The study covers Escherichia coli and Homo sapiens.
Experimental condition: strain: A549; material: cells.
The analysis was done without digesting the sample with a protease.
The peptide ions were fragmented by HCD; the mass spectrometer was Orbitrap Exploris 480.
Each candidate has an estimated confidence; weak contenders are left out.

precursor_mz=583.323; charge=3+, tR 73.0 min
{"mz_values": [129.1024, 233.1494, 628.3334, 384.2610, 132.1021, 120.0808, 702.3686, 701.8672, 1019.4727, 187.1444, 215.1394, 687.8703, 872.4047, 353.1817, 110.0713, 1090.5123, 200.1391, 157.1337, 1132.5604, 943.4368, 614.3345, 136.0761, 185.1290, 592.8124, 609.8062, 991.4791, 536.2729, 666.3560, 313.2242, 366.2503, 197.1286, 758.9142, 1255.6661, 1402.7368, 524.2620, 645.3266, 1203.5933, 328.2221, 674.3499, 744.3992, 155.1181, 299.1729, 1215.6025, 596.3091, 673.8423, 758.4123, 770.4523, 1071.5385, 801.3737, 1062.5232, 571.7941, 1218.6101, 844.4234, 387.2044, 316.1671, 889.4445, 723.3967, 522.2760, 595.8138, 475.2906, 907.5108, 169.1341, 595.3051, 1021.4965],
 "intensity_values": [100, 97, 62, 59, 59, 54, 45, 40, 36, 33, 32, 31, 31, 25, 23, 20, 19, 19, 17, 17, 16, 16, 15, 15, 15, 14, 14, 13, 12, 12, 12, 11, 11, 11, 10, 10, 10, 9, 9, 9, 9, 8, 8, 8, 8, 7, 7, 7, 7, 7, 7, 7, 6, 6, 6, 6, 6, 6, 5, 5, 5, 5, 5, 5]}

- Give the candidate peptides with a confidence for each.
  LAKAPFAAHGYGAFLTL 0.99

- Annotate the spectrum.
  Imm-H	110.0713
Imm-F	120.0808
y1	132.1021
Imm-Y	136.0761
a2	157.1337
b2	185.1290
internal AK	200.1391
y2-H2O	215.1394
y2	233.1494
b3	313.2242
internal APF	316.1671
y3-H2O	328.2221
b4-H2O	366.2503
b4	384.2610
internal APFA	387.2044
y4-H2O	475.2906
internal PFAAH	524.2620
b12^2	592.8124
b13^2	628.3334
y13-H2O^2	673.8423
y13-H2O^2 isotope	674.3499
b14^2	701.8672
b14^2 isotope	702.3686
b15^2	758.4123
b15^2 isotope	758.9142
b8	770.4523
b9	907.5108
b13	1255.6661
b14	1402.7368

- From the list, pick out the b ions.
  b2, b3, b4, b8, b9, b12, b13, b14 and b15.

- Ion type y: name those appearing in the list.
  y1 and y2.